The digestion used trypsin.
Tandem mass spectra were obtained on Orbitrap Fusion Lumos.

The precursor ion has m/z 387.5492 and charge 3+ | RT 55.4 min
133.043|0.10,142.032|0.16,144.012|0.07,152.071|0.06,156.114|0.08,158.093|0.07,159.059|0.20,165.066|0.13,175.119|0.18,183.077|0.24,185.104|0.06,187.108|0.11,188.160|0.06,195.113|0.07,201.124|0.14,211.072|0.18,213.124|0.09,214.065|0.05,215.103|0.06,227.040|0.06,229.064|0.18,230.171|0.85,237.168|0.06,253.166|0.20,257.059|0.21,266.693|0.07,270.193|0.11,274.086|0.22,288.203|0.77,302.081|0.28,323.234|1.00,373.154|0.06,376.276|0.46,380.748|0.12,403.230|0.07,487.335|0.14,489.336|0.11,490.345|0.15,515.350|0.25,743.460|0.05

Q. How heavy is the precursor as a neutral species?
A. That works out to 1159.626 Da: (m/z − 1.00728) × 3.

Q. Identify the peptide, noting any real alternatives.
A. [+42.0106]-M[+15.9949]NPDLRK[+229.1629]
Certainty: very high

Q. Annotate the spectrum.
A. 323.234 -> y3(2+); 230.171 -> tag ion; 376.276 -> y1; 515.350 -> y2-17; 380.748 -> y4(2+); 266.693 -> y2(2+); 373.154 -> a3; 743.460 -> y4-17

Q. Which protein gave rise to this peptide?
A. Peroxisomal acyl-coenzyme A oxidase 1 (Acox1, Q9R0H0), residues 1 to 7; it is shared, with other genes numbering 1.

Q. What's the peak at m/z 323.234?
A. Ion y3(2+) is the peak at m/z 323.234: the last 3 residues (LRK), charge 2+.